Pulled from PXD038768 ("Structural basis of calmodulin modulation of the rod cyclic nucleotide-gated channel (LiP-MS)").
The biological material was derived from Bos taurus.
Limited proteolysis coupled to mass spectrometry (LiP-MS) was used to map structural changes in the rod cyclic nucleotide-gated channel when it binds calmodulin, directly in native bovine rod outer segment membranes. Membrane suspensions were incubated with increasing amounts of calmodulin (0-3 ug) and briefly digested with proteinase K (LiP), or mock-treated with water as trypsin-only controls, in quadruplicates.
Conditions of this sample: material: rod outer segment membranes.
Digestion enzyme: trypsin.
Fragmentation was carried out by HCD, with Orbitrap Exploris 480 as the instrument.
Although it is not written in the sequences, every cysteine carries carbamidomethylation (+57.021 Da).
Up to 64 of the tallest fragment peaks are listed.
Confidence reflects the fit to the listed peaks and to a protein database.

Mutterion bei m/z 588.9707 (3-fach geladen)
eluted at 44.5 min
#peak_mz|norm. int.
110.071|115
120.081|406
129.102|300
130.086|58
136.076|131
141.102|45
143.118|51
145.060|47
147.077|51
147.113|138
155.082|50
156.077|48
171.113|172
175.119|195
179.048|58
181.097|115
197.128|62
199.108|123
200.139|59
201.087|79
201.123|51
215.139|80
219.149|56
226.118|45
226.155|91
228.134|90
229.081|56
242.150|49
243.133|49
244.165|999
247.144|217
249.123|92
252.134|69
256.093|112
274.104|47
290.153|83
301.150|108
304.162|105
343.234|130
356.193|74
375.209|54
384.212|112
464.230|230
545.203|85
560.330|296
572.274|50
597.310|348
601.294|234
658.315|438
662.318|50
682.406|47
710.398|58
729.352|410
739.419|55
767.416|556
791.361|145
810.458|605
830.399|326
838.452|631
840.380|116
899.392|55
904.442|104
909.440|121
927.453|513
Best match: RGPGATGLGAPTAGPAEER (99%)
Mods: none
Monoisotopic mass: 1763.8915 Da
Cleavages seen: 10 of 18
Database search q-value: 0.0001
Taxon: Bos taurus
Fragment annotation:
175.119 y(1)
304.162 y(2)
601.294 y(5)
301.150 y(5)^2
658.315 y(6)
729.352 y(7)
830.399 y(8)
927.453 y(9)
464.230 y(9)^2
597.310 b(7)
710.398 b(8)
767.416 b(9)
384.212 b(9)^2
838.452 b(10)
909.440 y(9)-H2O
290.153 b(7)-H2O^2
375.209 b(9)-H2O^2
739.419 a(9)
810.458 a(10)
143.118 GL-CO internal
155.082 GP internal
171.113 GL internal
181.097 PT-H2O internal
199.108 PT internal
201.087 AE internal
226.118 PGA internal
228.134 GLG internal
242.150 LGA internal